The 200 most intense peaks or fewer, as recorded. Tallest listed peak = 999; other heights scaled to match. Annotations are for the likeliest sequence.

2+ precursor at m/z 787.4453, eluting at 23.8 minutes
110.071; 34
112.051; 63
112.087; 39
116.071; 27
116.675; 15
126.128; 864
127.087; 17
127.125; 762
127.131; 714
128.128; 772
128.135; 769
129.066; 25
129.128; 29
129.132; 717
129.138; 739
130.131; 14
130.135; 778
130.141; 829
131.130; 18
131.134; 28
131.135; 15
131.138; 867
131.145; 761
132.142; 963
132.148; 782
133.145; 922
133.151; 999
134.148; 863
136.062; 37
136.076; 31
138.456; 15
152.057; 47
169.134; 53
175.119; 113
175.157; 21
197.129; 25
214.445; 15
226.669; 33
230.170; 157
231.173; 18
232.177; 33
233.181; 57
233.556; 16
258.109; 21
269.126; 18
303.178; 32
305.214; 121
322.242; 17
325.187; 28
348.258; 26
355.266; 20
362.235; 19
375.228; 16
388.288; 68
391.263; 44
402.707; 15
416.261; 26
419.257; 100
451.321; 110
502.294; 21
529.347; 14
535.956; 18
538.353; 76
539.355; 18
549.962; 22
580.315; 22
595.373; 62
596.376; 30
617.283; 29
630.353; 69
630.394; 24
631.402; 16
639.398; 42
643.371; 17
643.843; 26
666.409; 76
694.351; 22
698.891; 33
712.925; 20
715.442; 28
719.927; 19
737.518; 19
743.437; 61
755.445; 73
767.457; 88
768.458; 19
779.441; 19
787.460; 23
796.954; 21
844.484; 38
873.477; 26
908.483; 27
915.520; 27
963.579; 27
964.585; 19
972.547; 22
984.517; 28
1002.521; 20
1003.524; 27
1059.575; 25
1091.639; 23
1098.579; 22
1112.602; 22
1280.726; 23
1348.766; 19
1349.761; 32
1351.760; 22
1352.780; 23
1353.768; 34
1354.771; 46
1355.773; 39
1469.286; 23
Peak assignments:
ion	m/z
y(1) +K(+304.21)	451.321
y(2) +S	538.353
y(3) +G	595.373
y(4) +A	666.409
y(5) +T	767.457
b(1) +(+304.21)-N	419.257
b(3) +M(+15.99)Q	694.351
b(5) +LT	908.483
y(5)-H2O^2+	375.228
y(8)-CH4SO	1091.639
b(2)-CH4SO	502.294
b(3)-CH4SO	630.353
b(4)-CH4SO	743.437
b(5)-CH4SO	844.484
b(6)-CH4SO	915.520
b(7)-CH4SO	972.547
b(8)-CH4SO	1059.575
a(1)	391.263
precursor-CH4SO^2+	755.445
intact tag	305.214
tag reporter	126.128
tag reporter	127.125
tag reporter	127.131
tag reporter	128.128
tag reporter	128.135
tag reporter	129.128
tag reporter	129.132
tag reporter	129.138
tag reporter	130.131
tag reporter	130.135
tag reporter	130.141
tag reporter	131.134
tag reporter	131.135
tag reporter	131.138
tag reporter	131.145
tag reporter	132.142
tag reporter	132.148
tag reporter	133.145
tag reporter	133.151
tag reporter	134.148
y(2) iso1	539.355
y(3) iso1	596.376
y(5) iso1	768.458
Top hit: (+304.21)-NM(+15.99)QLTAGSK(+304.21)
Confidence: 0.99
Alternative assignments: none
Formula: C54[13C]14H118N14[15N]4O21S
Calculated mass: 1572.8791 Da
Matched intensity: 87%
Bonds covered: 7 of 8
From protein: Pre-mRNA-splicing factor SPF27 (BCAS2, O75934)
Position in protein: 169-177
Observed mass: 1572.876 Da
Residues the ladder does not order: M2-Q3

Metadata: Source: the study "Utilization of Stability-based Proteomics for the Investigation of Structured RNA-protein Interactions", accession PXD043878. Taxonomy: Homo sapiens. Sample details: strain: LNCaP; material: nuclear lysate. The peptides come from proteins digested with trypsin. Measured on Orbitrap Exploris 480 (HCD).